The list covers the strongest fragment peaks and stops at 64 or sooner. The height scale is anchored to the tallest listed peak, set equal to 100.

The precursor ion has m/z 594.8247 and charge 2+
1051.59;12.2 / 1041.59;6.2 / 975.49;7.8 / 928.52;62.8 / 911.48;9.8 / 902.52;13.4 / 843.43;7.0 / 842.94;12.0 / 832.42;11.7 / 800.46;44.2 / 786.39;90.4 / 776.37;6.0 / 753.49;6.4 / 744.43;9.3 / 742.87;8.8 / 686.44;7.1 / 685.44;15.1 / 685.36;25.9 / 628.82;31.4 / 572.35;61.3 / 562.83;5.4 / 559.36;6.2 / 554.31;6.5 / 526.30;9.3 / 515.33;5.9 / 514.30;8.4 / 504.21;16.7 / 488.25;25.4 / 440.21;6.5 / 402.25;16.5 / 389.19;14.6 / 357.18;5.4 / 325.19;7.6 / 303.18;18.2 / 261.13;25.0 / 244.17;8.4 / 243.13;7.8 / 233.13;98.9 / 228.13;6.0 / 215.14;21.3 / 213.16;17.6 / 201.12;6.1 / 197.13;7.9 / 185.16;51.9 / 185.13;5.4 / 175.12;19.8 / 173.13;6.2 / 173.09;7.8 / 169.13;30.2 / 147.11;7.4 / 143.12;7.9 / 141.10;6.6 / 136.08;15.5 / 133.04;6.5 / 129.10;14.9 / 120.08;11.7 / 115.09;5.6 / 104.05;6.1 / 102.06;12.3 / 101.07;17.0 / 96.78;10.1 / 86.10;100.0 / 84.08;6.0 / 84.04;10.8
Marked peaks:
* 175.12 = y1 +R
* 303.18 = y3 +GA
* 402.25 = y4 +V
* 515.33 = y5 +L
* 572.35 = y6 +G
* 800.46 = y8 +DI
* 928.52 = y9 +Q
* 261.13 = b2 +M(+15.99)I
* 389.19 = b3 +Q
* 504.21 = b4 +D
* 197.13 = b2-CH4SO
* 325.19 = b3-CH4SO
* 440.21 = b4-CH4SO
* 233.13 = a2
* 562.83 = p-CH4SO++
* 185.16 = internal LV-CO
* 213.16 = internal LV
* 228.13 = internal VGA
* 357.18 = internal IQD
* 84.04 = imm Q-NH3
* 86.10 = imm L/I
* 101.07 = imm Q
* 104.05 = imm M
Best candidate: M(+15.99)IQDIGLVGAR (confidence 99%)
Molecular formula: C50H89N15O16S
Monoisotopic mass: 1187.6332 Da
Error: +1.3 ppm
Share of listed intensity explained: 54%
Cleavages seen: 8 of 10
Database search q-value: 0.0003
Precursor neutral mass: 1187.635 Da
Termini: one end was not made by the enzyme

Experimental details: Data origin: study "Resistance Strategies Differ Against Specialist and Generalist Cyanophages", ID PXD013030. Recorded for this sample: organism: Synechococcus; treatment: cyanophage infection. Proteolytic enzyme: trypsin. Instrument: Q Exactive; fragmentation: HCD.